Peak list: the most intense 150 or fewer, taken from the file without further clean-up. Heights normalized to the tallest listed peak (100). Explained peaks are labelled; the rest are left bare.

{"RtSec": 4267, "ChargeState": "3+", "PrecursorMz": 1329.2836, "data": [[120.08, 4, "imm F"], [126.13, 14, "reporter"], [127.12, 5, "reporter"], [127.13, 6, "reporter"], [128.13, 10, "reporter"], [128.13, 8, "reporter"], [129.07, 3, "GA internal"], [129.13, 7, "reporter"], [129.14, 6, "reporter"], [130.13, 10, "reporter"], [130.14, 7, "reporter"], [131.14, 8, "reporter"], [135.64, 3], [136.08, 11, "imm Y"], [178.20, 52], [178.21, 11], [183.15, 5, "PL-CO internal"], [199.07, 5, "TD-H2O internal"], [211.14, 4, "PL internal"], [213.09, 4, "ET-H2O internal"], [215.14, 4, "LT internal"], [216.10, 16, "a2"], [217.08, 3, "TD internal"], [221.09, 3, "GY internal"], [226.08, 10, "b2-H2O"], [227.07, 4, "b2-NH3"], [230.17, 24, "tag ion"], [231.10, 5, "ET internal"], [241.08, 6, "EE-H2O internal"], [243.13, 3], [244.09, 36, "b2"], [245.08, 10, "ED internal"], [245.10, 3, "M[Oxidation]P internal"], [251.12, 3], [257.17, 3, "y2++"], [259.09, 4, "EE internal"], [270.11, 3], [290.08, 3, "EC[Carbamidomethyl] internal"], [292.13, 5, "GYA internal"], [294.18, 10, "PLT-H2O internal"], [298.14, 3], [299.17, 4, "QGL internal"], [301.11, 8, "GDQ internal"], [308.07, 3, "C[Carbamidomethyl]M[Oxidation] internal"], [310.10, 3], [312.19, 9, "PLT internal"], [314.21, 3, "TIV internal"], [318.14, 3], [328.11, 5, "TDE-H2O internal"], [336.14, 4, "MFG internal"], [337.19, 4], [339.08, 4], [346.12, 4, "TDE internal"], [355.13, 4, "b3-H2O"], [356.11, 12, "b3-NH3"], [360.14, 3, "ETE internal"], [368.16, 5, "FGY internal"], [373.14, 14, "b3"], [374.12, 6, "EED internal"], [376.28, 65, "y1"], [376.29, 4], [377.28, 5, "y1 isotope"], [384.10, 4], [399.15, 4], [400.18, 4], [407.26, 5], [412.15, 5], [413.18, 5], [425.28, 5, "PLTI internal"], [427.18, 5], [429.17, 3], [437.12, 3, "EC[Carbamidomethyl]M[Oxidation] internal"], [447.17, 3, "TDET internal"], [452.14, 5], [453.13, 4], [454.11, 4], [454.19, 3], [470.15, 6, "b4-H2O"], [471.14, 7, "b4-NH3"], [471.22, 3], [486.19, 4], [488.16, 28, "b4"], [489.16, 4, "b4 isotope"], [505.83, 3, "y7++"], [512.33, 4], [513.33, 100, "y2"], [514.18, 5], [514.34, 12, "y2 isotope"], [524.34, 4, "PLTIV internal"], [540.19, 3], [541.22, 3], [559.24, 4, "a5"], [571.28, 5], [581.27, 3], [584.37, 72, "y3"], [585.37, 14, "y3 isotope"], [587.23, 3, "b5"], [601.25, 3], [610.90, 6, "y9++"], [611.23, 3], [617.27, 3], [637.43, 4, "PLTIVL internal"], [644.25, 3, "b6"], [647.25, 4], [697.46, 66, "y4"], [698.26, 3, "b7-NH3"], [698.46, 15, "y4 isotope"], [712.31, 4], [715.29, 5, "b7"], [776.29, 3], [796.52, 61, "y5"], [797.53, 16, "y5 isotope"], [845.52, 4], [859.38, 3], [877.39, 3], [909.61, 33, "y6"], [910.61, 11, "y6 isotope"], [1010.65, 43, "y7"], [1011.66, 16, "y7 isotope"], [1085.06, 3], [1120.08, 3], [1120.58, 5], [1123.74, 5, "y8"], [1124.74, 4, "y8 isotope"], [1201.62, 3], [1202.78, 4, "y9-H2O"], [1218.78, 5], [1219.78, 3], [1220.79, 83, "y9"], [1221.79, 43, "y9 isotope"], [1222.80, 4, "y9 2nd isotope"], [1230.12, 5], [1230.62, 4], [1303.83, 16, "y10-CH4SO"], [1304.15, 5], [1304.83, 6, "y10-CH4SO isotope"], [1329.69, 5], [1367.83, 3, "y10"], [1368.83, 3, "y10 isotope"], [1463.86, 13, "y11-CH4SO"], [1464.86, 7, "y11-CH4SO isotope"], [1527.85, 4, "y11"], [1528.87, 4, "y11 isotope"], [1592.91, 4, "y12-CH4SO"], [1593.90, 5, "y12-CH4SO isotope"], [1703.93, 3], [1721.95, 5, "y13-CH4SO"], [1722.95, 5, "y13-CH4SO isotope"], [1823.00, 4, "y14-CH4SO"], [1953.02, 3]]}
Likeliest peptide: NEEDVGAGDQGLMFGYATDETEEC[Carbamidomethyl]M[Oxidation]PLTIVLAHK[TMT6plex], good, 85%
Modified residues: carbamidomethylation on C24, oxidation on M25 and a TMT 6/10/11-plex tag on K34
Precursor error: +0.5 ppm
Share of listed intensity explained: 82%
Bond coverage: 17 of 33
Protein's organism: Mus musculus

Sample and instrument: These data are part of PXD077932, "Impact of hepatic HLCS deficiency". The sample is from Mus musculus. Sample details: run type: fraction series; material: liver; genotype: Hlcs floxed; time: 24 h fasted; tmt mix: eGFP-injected control and iCre-injected Hlcs liver knockout; fraction: 15. The proteins underwent trypsin digestion. These are HCD spectra acquired on Orbitrap Fusion Lumos.